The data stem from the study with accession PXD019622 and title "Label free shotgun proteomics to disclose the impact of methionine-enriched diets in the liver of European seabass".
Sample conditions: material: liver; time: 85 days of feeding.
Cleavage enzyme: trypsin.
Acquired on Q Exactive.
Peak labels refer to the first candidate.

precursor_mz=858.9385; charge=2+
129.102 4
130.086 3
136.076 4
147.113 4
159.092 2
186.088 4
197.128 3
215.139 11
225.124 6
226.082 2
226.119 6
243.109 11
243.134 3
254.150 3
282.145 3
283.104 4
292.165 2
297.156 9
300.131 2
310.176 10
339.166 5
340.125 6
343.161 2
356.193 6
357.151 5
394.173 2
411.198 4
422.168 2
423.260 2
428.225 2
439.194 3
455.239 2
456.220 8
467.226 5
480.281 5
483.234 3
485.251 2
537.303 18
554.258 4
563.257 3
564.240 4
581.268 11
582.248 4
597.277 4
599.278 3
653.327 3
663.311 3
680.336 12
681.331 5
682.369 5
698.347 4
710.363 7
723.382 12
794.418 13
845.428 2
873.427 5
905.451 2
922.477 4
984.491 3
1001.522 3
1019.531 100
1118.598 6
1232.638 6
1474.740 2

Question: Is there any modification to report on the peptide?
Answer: None to report.

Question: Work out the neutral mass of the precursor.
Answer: (m/z − 1.00728) × 2 = 1715.862 Da.

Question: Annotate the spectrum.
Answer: 129.102 is y1-H2O; 130.086 is y1-NH3; 136.076 is immonium Y; 147.113 is y1; 159.092 is immonium W; 186.088 is int GQ; 197.128 is int VP; 215.139 is a2; 225.124 is b2-H2O; 226.119 is int PQ; 243.109 is int QN; 243.134 is b2; 282.145 is b3-H2O; 292.165 is y2-H2O; 297.156 is int PQA; 300.131 is int GQN; 310.176 is y2; 339.166 is b4-H2O; 356.193 is int LGGQ; 357.151 is int GGQN; 423.260 is y3; 467.226 is b5-H2O; 480.281 is y4; 483.234 is int PQAW; 537.303 is y5; 581.268 is b6-H2O; 582.248 is b6-NH3; 597.277 is int PQAWGG; 599.278 is b6; 680.336 is b7-H2O; 698.347 is b7; 723.382 is y6; 794.418 is y7; 905.451 is b9-H2O; 922.477 is y8; 1019.531 is y9; 1118.598 is y10; 1232.638 is y11; 1474.740 is y14

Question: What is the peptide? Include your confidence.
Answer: ELGGQNVPQAWGGIYK - very high, 99%

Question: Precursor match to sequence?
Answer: theoretical_mz=858.9388; error=-0.4 ppm.

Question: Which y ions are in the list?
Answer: y1, y2, y3, y4, y5, y6, y7, y8, y9, y10, y11 and y14.